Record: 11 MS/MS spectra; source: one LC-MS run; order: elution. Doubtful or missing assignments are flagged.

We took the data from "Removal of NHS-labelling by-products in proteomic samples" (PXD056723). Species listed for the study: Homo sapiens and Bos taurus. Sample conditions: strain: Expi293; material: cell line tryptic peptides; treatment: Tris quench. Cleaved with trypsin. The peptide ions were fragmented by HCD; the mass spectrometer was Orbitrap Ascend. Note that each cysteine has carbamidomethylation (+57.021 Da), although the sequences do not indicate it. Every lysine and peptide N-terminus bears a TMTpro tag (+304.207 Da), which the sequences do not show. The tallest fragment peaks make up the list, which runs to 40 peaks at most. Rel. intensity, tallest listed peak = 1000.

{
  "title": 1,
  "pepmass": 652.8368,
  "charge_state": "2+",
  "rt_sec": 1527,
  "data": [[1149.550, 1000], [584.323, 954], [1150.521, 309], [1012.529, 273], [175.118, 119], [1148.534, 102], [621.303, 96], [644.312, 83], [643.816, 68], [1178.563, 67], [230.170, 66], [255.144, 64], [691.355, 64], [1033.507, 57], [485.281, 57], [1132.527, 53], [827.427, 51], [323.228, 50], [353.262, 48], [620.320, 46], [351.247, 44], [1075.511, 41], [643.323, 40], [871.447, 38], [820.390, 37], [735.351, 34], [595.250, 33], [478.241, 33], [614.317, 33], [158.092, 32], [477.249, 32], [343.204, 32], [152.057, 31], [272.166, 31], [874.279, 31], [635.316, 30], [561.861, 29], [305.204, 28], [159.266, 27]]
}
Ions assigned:
  158.092 y1-NH3
  175.118 y1
  255.144 y2-NH3
  272.166 y2
  343.204 y3
  485.281 y5
  614.317 y6
  691.355 b3
  820.390 b4
  1033.507 b7
Putative peptide: EQEEAAAPR
Conf.: probable
Formula: C48[13C]7H90N14[15N]2O20
Mass error: -7.8 ppm
Explained intensity: 12%
Cleavages seen: 5 of 8
Measured neutral mass: 1303.659 Da
Order taken from the database: E1-E3

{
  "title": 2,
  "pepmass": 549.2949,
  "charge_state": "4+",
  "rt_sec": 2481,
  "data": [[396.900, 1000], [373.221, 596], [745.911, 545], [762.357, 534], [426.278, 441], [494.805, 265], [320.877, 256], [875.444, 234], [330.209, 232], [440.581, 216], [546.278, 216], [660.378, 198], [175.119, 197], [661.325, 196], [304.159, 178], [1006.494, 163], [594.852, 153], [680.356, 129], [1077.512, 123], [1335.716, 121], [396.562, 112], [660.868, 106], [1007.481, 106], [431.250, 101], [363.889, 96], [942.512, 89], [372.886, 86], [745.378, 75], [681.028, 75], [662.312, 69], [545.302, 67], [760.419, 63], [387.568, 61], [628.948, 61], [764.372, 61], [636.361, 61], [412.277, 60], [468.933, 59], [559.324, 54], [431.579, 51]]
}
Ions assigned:
  175.119 y1
  304.159 y2
  330.209 b3 3+
  373.221 b4 3+
  396.900 b5 3+
  426.278 b2 2+
  440.581 b6 3+
  494.805 b3 2+
  546.278 y4
  559.324 b4 2+
  594.852 b5 2+
  660.378 b6 2+
  661.325 y5
  762.357 y6
  875.444 y7
  1006.494 y8
  1077.512 y9
Putative peptide: NKHEAMITDLEER
Conf.: secure
Formula: C81[13C]14H158N22[15N]4O30S
Mass error: -9.3 ppm
Explained intensity: 67%
Cleavages seen: 10 of 12
Measured neutral mass: 2193.150 Da
Order taken from the database: N1-K2, L10-E11

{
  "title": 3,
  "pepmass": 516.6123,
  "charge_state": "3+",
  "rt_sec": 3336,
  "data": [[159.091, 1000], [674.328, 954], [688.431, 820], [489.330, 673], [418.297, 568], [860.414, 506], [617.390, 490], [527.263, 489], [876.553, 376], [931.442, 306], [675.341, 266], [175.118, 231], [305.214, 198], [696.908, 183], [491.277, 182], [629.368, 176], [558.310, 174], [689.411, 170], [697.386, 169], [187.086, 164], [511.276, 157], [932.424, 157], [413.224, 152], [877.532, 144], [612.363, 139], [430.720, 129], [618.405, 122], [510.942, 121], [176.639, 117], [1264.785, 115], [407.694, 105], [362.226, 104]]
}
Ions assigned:
  159.091 imm(W)
  175.118 y1
  305.214 cleaved tag
  413.224 y3
  418.297 b1
  430.720 y6 2+
  489.330 b2
  510.942 p-NH3 3+
  511.276 p-NH3 3+ iso1
  527.263 y4
  617.390 b3
  674.328 y5
  688.431 b4
  860.414 y6
  931.442 y7
Putative peptide: LAQAWFNTHR
Conf.: secure
Formula: C65[13C]7H107N19[15N]2O17
Mass error: -11.5 ppm
Explained intensity: 70%
Cleavages seen: 8 of 9
Measured neutral mass: 1546.815 Da
Order taken from the database: T8-H9

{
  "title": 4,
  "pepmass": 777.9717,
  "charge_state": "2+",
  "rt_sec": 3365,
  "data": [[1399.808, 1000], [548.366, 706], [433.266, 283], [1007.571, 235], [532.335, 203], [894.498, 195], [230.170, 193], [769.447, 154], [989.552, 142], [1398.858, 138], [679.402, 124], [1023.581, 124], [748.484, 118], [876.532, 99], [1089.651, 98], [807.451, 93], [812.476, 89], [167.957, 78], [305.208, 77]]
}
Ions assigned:
  305.208 cleaved tag
  433.266 b1
  532.335 b2
  548.366 y2
  679.402 b3
  748.484 y4
  769.447 p-NH3 2+
  807.451 b4
  876.532 y5
  894.498 b5
  989.552 b6-H2O
  1007.571 b6
Putative peptide: QVFQSLPK
Conf.: secure
Formula: C60[13C]14H121N13[15N]4O18
Mass error: -8.9 ppm
Explained intensity: 59%
Cleavages seen: 6 of 7
Measured neutral mass: 1553.929 Da
Order taken from the database: P7-K8

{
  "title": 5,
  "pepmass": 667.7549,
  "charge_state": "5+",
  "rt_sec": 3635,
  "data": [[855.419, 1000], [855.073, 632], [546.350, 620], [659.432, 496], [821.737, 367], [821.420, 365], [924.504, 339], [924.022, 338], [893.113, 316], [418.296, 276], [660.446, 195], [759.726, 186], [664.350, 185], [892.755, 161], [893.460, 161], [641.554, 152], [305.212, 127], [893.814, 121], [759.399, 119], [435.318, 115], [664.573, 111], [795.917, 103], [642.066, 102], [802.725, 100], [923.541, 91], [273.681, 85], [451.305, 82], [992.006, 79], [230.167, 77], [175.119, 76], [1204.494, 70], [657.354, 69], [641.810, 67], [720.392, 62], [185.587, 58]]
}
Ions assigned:
  175.119 y1
  305.212 cleaved tag
  418.296 b1
  546.350 b2
  659.432 b3
  664.350 p-NH3 5+
  759.399 y15 3+
  821.420 y10 2+
  855.073 y18 3+
  992.006 y13 2+
Putative peptide: LQLLTGEHRPEDEEELEKELYR
Conf.: probable
Formula: C134[13C]14H238N34[15N]4O48
Mass error: -9.6 ppm
Explained intensity: 40%
Cleavages seen: 8 of 21
Measured neutral mass: 3333.738 Da
Order taken from the database: T5-E7, H8-R9, P10-D12, E13-Y21

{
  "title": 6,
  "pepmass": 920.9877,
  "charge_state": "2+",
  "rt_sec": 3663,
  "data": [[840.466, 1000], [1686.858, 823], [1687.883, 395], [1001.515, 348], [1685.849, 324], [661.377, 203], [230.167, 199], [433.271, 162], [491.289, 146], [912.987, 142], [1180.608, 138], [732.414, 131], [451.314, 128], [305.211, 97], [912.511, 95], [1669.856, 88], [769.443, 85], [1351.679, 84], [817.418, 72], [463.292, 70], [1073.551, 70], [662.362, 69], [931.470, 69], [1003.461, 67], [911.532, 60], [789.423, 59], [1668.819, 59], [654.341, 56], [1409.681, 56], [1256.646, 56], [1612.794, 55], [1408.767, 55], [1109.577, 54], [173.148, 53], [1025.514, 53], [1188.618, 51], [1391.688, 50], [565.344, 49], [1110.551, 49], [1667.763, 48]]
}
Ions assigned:
  305.211 cleaved tag
  433.271 b1
  661.377 b3
  732.414 b4
  840.466 y7
  1001.515 b7
  1109.577 y10
  1180.608 y11
  1391.688 y13-NH3
Putative peptide: QIDAPGDPFPLNPR
Conf.: probable
Formula: C77[13C]7H130N20[15N]2O24
Mass error: -10.6 ppm
Explained intensity: 37%
Cleavages seen: 4 of 13
Measured neutral mass: 1839.961 Da
Order taken from the database: I2-D3, P5-D7, P8-R14

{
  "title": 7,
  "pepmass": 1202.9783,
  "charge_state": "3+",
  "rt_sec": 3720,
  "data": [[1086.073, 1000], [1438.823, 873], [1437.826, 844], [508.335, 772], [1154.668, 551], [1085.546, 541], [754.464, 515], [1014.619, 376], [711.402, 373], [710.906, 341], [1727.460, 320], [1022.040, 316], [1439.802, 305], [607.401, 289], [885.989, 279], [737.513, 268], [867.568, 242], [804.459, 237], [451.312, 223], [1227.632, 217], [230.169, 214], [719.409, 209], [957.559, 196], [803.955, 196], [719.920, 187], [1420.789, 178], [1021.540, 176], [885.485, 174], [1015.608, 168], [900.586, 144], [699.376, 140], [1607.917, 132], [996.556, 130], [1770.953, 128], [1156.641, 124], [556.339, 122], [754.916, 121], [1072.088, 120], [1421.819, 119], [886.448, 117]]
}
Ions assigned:
  451.312 y1
  508.335 y2
  556.339 b5 2+
  607.401 y3
  710.906 b8 2+
  711.402 b8 2+ iso1
  719.409 y11 2+
  737.513 b1
  754.464 y4
  803.955 b10 2+
  804.459 b10 2+ iso1
  867.568 y5
  885.485 b11 2+
  885.989 b11 2+ iso1
  900.586 b2
  1014.619 b4
  1021.540 b14 2+
  1022.040 b14 2+ iso1
  1085.546 y18-NH3 2+
  1154.668 y8
  1420.789 b8
  1437.826 y11
  1438.823 y11 iso1
Putative peptide: KYGGPPPDSVYSGQQPSVGTEIFVGK
Conf.: secure
Formula: C146[13C]21H259N33[15N]6O48
Mass error: -11.7 ppm
Explained intensity: 69%
Cleavages seen: 15 of 25
Measured neutral mass: 3605.913 Da
Order taken from the database: P6-D8, S9-V10, S12-Q14, P16-V18, G19-E21

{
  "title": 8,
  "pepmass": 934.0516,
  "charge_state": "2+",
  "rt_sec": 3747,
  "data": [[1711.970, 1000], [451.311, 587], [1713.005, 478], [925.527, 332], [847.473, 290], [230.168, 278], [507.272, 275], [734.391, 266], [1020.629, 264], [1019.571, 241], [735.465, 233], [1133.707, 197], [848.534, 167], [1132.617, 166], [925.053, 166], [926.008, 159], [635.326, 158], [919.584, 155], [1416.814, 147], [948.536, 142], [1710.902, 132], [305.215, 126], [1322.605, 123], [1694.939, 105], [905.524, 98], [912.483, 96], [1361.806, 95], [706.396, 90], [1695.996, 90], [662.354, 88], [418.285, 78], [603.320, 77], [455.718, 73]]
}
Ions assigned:
  305.215 cleaved tag
  451.311 y1
  507.272 b2
  635.326 b3
  734.391 b4
  735.465 y4
  847.473 b5
  848.534 y5
  919.584 y6
  925.053 p-H2O 2+
  925.527 p-NH3 2+
  948.536 b6
  1019.571 b7
  1020.629 y7
  1133.707 y8
  1416.814 b11
Putative peptide: SDQVITAINGIK
Conf.: secure
Formula: C70[13C]14H145N17[15N]4O25
Mass error: -9.9 ppm
Explained intensity: 54%
Cleavages seen: 8 of 11
Measured neutral mass: 1866.089 Da
Order taken from the database: S1-D2, N9-I11

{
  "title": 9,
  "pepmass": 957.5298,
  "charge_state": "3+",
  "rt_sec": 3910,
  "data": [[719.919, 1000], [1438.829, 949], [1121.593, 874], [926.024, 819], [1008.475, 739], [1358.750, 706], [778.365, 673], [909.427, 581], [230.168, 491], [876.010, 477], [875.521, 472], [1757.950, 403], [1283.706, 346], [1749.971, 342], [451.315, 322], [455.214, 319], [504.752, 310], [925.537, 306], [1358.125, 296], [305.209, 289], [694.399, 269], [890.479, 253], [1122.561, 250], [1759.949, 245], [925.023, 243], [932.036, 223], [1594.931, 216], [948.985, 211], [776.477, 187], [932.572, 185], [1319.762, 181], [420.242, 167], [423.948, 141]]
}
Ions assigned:
  420.242 b1
  451.315 y1
  719.919 y7 2+
  776.477 y8 2+
  875.521 y10 2+
  909.427 b6
  1121.593 b8
  1438.829 y7
Putative peptide: DGDSVMVLPTIPEEEAKK
Conf.: probable
Formula: C108[13C]21H215N23[15N]6O40S
Mass error: -8.8 ppm
Explained intensity: 34%
Cleavages seen: 6 of 17
Measured neutral mass: 2869.568 Da
Order taken from the database: G2-M6, V7-L8, P9-T10, P12-K17

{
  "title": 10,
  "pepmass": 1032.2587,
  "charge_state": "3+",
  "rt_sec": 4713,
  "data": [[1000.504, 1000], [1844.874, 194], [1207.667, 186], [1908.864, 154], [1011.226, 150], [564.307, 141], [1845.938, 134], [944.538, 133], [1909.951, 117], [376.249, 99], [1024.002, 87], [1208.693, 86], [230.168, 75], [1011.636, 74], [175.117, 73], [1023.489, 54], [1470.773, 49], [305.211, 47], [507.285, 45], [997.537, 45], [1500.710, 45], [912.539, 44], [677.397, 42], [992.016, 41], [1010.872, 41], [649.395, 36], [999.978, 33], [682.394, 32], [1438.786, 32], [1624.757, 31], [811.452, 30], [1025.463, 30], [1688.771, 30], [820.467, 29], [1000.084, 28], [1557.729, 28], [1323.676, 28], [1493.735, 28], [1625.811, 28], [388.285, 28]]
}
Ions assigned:
  305.211 cleaved tag
  682.394 y4
  811.452 y5
  944.538 b11 2+
  997.537 y7
  1207.667 y9
Putative peptide: SYSM(+15.99)IVNNLLKPISVEGSSK
Conf.: uncertain
Measured neutral mass: 3093.754 Da

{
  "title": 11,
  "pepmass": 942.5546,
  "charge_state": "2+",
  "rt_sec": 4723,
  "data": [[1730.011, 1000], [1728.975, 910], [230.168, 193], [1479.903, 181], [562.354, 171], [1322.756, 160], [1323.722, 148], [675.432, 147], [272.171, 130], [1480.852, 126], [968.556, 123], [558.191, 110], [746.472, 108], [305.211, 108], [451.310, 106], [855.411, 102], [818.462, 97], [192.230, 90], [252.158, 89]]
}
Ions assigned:
  272.171 y2
  562.354 b3
  675.432 b4
  746.472 b5
  968.556 y9
  1322.756 y13
Putative peptide: TGVLAAVLASQPSIPR
Conf.: probable
Formula: C78[13C]7H147N21[15N]2O24
Mass error: -11.6 ppm
Explained intensity: 20%
Cleavages seen: 5 of 15
Measured neutral mass: 1883.095 Da
Order taken from the database: T1-V3, A6-V7, L8-I14, P15-R16